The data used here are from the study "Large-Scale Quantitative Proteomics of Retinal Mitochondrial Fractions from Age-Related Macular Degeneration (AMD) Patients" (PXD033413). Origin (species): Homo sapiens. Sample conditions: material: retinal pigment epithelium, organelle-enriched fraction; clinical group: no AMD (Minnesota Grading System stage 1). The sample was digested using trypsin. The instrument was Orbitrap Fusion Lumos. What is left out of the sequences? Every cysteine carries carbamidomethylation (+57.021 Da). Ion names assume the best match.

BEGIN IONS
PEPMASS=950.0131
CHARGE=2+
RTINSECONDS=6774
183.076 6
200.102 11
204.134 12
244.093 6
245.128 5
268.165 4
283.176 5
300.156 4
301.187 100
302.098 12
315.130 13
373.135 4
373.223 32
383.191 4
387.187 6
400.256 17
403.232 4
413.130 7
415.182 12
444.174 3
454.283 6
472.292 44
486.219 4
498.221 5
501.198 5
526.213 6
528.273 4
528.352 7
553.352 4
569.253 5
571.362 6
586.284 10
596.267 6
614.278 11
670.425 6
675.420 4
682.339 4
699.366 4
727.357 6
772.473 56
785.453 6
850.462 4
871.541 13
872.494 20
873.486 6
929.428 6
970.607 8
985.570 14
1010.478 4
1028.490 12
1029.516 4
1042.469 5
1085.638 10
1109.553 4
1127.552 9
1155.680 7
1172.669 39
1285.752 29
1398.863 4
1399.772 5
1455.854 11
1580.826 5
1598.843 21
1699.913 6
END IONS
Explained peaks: 204.13 is y2 | 301.19 is y3 | 400.26 is y4 | 528.35 is y5 | 675.42 is y6 | 772.47 is y7 | 871.54 is y8 | 970.61 is y9 | 1085.64 is y10 | 1172.67 is y11 | 1285.75 is y12 | 1455.85 is y14 | 1699.91 is y16 | 850.46 is y16++ | 200.10 is b2 | 315.13 is b3 | 444.17 is b4 | 501.20 is b5 | 614.28 is b6 | 727.36 is b7 | 929.43 is b9 | 1028.49 is b10 | 1127.55 is b11 | 1598.84 is b15 | 283.18 is y3-H2O | 183.08 is b2-NH3 | 596.27 is b6-H2O | 1010.48 is b10-H2O | 1109.55 is b11-H2O | 1580.83 is b15-H2O | 586.28 is a6 | 699.37 is a7 | 244.09 is internal-QD | 245.13 is internal-PF | 300.16 is internal-EGL | 302.10 is internal-DEG | 373.14 is internal-QDE | 373.22 is internal-PFK | 415.18 is internal-DEGL | 472.29 is internal-VPFK
Possible sequences:
1. AQDEGLLSDVVPFKVPGK (prob. 0.99)
Mods: none | Formula: C86H139N21O27 | Calculated mass: 1898.0149 Da | Error: -1.7 ppm | Intensity explained: 80% | Backbone bonds with an ion: 15 of 17 | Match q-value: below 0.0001 | Source protein: Trifunctional enzyme subunit beta, mitochondrial (HADHB, P55084) | Stretches of unproven order: A1-Q2, G17-K18